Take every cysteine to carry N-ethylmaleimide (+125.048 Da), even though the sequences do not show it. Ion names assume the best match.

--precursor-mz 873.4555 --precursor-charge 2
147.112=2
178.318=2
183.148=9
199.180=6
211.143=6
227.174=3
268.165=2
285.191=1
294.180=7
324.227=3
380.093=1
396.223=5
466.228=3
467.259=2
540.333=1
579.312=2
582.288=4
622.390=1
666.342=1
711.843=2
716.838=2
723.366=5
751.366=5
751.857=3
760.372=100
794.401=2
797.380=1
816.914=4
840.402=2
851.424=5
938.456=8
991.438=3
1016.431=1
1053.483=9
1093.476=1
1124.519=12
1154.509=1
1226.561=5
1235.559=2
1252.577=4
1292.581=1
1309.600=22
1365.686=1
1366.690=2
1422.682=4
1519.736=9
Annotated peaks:
mz,ion
147.112,y1
294.180,y2
466.228,y4
579.312,y5
666.342,y6
723.366,y7
794.401,y8
851.424,y9
938.456,y10
1053.483,y11
1124.519,y12
1252.577,y13
1309.600,y14
1422.682,y15
711.843,y15^2+
1519.736,y16
760.372,y16^2+
816.914,y17^2+
227.174,b2
324.227,b3
622.390,b6
1235.559,y13-17
1292.581,y14-17
751.366,y16-18^2+
751.857,y16-17^2+
199.180,a2
183.148,int. LP-28
211.143,int. LP
268.165,int. PLG
396.223,int. PLGQ
467.259,int. PLGQA
582.288,int. PLGQAD
Match: LLPLGQADSGAGSLGDFK
Match confidence: confident
Other contenders: none found
Precursor mass error: -1.8 ppm
Source protein: Conserved oligomeric Golgi complex subunit 1 (FGENESH: predicted gene_7.288, A0A0K3CHF3)
Location: 983-1000
Precursor neutral mass: 1744.896 Da

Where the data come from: Organisms in this study: Yarrowia lipolytica and Rhodotorula toruloides. Conditions of this sample: strain: IFO0880; material: cells; method: label-free data-dependent acquisition, Orbitrap Fusion Lumos. Enzyme: trypsin. Fragmentation by HCD.